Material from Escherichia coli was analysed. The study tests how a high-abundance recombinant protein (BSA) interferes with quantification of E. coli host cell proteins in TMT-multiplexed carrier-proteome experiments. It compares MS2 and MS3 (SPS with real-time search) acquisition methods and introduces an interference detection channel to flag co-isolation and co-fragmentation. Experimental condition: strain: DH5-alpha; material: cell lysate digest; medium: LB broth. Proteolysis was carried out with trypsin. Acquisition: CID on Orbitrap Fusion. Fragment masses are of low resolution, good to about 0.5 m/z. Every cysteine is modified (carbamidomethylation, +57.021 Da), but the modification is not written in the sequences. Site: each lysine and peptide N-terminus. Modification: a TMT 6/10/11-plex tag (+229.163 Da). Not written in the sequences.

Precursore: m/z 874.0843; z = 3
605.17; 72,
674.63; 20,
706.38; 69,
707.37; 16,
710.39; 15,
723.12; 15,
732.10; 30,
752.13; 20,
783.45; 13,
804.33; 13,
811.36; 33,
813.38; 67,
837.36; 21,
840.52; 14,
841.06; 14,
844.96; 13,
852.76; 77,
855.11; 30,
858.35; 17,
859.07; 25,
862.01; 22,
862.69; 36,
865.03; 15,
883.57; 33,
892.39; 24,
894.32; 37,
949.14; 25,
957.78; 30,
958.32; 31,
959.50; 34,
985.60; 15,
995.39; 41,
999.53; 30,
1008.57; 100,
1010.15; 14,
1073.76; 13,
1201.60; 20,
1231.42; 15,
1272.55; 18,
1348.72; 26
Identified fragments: 605.17 = y5 | 706.38 = y6 +T | 837.36 = y7 +M | 894.32 = y8 +G | 995.39 = y9 +T | 1272.55 = y12 +GGY | 710.39 = y13++ +F | 959.50 = b7 | 1201.60 = b9 +NQ | 1348.72 = b10 +F | 732.10 = b12++ +GG | 813.38 = b13++ +Y | 892.39 = b15++ +TG | 958.32 = b16++ +M | 1008.57 = b17++ +T | 723.12 = b12-H2O++ | 804.33 = b13-H2O++ | 855.11 = b14-H2O++ | 883.57 = b15-H2O++ | 949.14 = b16-H2O++ | 999.53 = b17-H2O++ | 707.37 = y6 13C
Shortlist:
* EATSNQVNQFGGYTGMTPADFR, probability 90%
Mods: only the fixed ones
Formula: C110[13C]4H171N30[15N]O38S
Matched intensity: 65%
Cleavages seen: 9 of 21
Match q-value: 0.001
Organism: Escherichia coli
Peptide ends: one end was not made by the enzyme
Order taken from the database: E1-V7, N8-Q9, P18-R22